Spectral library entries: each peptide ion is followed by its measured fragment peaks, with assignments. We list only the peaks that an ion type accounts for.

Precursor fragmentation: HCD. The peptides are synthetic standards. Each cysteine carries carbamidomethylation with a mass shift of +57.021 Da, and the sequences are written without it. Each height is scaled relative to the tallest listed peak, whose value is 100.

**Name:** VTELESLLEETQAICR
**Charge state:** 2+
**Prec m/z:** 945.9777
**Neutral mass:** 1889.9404
175.119  10 (y(1))
183.113  4 (b(2)-H2O)
201.123  6 (b(2))
243.134  5 (internal EL)
312.155  15 (b(3)-H2O)
330.166  18 (b(3))
335.149  45 (y(2))
344.181  6 (internal TEL)
372.176  4 (internal ELE)
415.254  5 (a(4))
425.239  5 (b(4)-H2O)
443.250  16 (b(4))
448.233  24 (y(3))
459.208  4 (internal ELES)
473.224  12 (internal TELE)
519.271  34 (y(4))
544.298  5 (a(5))
554.282  10 (b(5)-H2O)
572.292  19 (b(5))
641.314  13 (b(6)-H2O)
647.329  23 (y(5))
659.324  12 (b(6))
744.414  5 (a(7))
748.377  38 (y(6))
754.397  28 (b(7)-H2O)
772.408  24 (b(7))
781.397  4 (y(13)++)
859.410  3 (y(7)-H2O)
867.482  14 (b(8)-H2O)
877.419  50 (y(7))
885.493  20 (b(8))
936.973  15 (prec-H2O++)
988.451  6 (y(8)-H2O)
989.441  3 (y(8)-NH3)
996.524  6 (b(9)-H2O)
1006.461  100 (y(8))
1014.535  13 (b(9))
1101.534  6 (y(9)-H2O)
1119.545  100 (y(9))
1143.577  8 (b(10))
1226.614  5 (b(11)-H2O)
1232.629  26 (y(10))
1244.621  4 (b(11))
1301.652  3 (y(11)-H2O)
1319.661  51 (y(11))
1372.682  3 (b(12))
1430.693  3 (y(12)-H2O)
1443.720  9 (b(13))
1448.705  28 (y(12))
1561.788  6 (y(13))
Posterior probability: 0.99

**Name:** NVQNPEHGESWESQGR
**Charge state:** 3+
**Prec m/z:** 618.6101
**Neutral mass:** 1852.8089
101.071  2 (imm(Q))
159.092  3 (imm(W))
186.124  62 (a(2))
214.118  25 (b(2))
228.134  2 (internal VQ)
232.140  2 (y(2))
243.109  4 (internal QN)
325.150  2 (b(3)-NH3)
342.177  8 (b(3))
360.199  2 (y(3))
381.680  2 (y(6)++)
447.231  11 (y(4))
456.219  4 (b(4))
503.223  2 (b(9)++)
547.573  6 (y(14)+++)
576.273  11 (y(5))
580.597  5 (y(15)+++)
586.755  5 (y(10)++)
612.606  4 (prec-H2O+++)
612.938  7 (prec-NH3+++)
651.280  2 (y(11)++)
690.800  2 (y(12)-H2O++)
699.805  40 (y(12)++)
704.300  1 (b(12)++)
747.822  3 (b(13)++)
748.317  5 (y(13)-NH3++)
756.826  48 (y(13)++)
803.336  3 (b(14)-NH3++)
803.839  3 (b(14)-NH3++ 13C)
811.850  26 (b(14)++)
812.344  77 (y(14)-NH3++)
820.855  100 (y(14)++)
849.383  5 (y(7))
870.388  3 (y(15)++)
870.891  4 (y(15)++ 13C)
1035.445  6 (y(9))
1092.470  2 (b(10))
1172.506  2 (y(10))
Posterior probability: 0.99

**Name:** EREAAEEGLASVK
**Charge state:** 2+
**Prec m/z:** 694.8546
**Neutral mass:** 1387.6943
129.103  5 (y(1)-H2O)
130.086  3 (y(1)-NH3)
147.113  11 (y(1))
246.181  6 (y(2))
269.125  2 (b(2)-NH3)
286.151  2 (b(2))
333.214  8 (y(3))
404.251  5 (y(4))
415.190  1 (b(3))
436.689  2 (b(8)++)
493.233  5 (b(9)++)
528.753  5 (b(10)++)
557.272  1 (b(5))
563.262  9 (b(11)-H2O++)
572.268  5 (b(11)++)
574.357  5 (y(6))
612.794  4 (b(12)-H2O++)
630.334  24 (y(12)++)
685.851  100 (prec-H2O++)
703.397  4 (y(7))
815.356  5 (b(7))
832.440  1 (y(8))
872.375  4 (b(8))
903.480  1 (y(9))
985.460  4 (b(9))
1056.497  6 (b(10))
1103.564  2 (y(11))
1125.517  4 (b(11)-H2O)
1143.531  5 (b(11))
1242.596  9 (b(12))
Posterior probability: 0.99

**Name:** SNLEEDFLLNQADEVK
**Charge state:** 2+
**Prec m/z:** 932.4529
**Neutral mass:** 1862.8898
130.086  7 (y(1)-NH3)
147.113  23 (y(1))
202.082  65 (b(2))
243.134  12 (internal LE)
246.181  16 (y(2))
287.171  6 (a(3))
298.139  5 (b(3)-NH3)
315.166  43 (b(3))
357.213  4 (y(3)-H2O)
372.176  6 (internal LEE)
375.223  11 (y(3))
416.213  6 (a(4))
426.198  5 (b(4)-H2O)
427.181  11 (b(4)-NH3)
444.208  28 (b(4))
487.202  6 (internal LEED)
490.250  22 (y(4))
555.240  4 (b(5)-H2O)
556.225  5 (b(5)-NH3)
561.287  26 (y(5))
573.251  13 (b(5))
670.267  7 (b(6)-H2O)
672.320  4 (y(6)-NH3)
688.279  16 (b(6))
689.346  21 (y(6))
786.364  6 (y(7)-NH3)
803.389  100 (y(7))
807.352  4 (a(7))
817.334  8 (b(7)-H2O)
818.323  12 (b(7)-NH3)
823.408  3 (y(14)-NH3++)
831.915  6 (y(14)++)
832.417  7 (y(14)++ 13C)
835.346  19 (b(7))
899.451  4 (y(8)-NH3)
916.473  89 (y(8))
920.433  3 (a(8))
923.447  7 (prec-H2O++)
923.944  17 (prec-NH3++)
930.420  7 (b(8)-H2O)
948.430  21 (b(8))
1029.557  52 (y(9))
1043.501  3 (b(9)-H2O)
1044.492  7 (b(9)-NH3)
1061.515  12 (b(9))
1176.628  27 (y(10))
1291.652  35 (y(11))
1303.614  4 (b(11))
1403.676  3 (y(12)-NH3)
1420.695  34 (y(12))
1549.737  21 (y(13))
Posterior probability: 0.99

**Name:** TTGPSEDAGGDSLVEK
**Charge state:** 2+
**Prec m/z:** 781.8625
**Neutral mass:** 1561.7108
147.113  3 (y(1))
175.108  2 (a(2))
203.102  6 (b(2))
242.113  2 (b(3)-H2O)
258.143  1 (y(2)-H2O)
276.155  8 (y(2))
375.224  5 (y(3))
426.195  1 (b(5)-H2O)
444.209  2 (b(5))
555.238  4 (b(6)-H2O)
557.218  1 (internal PSEDAG)
573.252  4 (b(6))
575.341  4 (y(5))
652.304  28 (y(13)++)
670.267  1 (b(7)-H2O)
671.812  4 (y(14)-H2O++)
680.815  100 (y(14)++)
688.279  5 (b(7))
690.365  1 (y(6))
722.339  2 (y(15)-H2O++)
731.337  9 (y(15)++)
741.299  3 (b(8)-H2O)
747.385  4 (y(7))
759.315  4 (b(8))
772.857  44 (prec-H2O++)
804.407  15 (y(8))
816.335  1 (b(9))
875.446  10 (y(9))
988.380  2 (b(11))
990.473  14 (y(10))
1119.517  4 (y(11))
1188.509  2 (b(13))
1206.544  3 (y(12))
1269.567  1 (b(14)-H2O)
1287.562  3 (b(14))
1303.593  3 (y(13))
1360.617  8 (y(14))
1416.618  3 (b(15))
Posterior probability: 0.99